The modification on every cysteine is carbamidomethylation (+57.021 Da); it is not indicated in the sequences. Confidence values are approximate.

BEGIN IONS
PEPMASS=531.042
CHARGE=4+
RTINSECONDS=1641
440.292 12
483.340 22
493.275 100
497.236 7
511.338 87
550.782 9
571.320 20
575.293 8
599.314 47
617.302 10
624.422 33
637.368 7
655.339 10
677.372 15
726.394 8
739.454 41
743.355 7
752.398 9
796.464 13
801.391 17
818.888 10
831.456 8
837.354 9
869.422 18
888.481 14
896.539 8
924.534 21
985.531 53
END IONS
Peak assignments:
y6: 677.372
y8 +GP: 831.456
y9 +G: 888.481
y10 +P: 985.531
y10++: 493.275
y11++ +D: 550.782
y12++ +P: 599.314
b4: 440.292
b5 +A: 511.338
b6 +I: 624.422
b7 +D: 739.454
b8 +G: 796.464
b9 +Q: 924.534
a5: 483.340
a9: 896.539
Candidate sequences:
1. RLVAAIDGQPDPGGPTVKDSK, probability 0.99
Intensity explained: 78%; Backbone bonds with an ion: 11 of 20; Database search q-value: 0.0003; Organism: Arabidopsis thaliana; Neutral mass: 2120.139 Da

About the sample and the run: Sample organism: Arabidopsis thaliana. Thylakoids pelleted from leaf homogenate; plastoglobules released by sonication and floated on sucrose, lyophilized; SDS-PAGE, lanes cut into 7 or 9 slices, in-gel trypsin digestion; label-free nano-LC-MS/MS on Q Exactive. The sample: strain: Col-0; time: 2.5 weeks growth; medium: soil, 16 hour photoperiod. Proteins were proteolysed with trypsin. MS used: Q Exactive.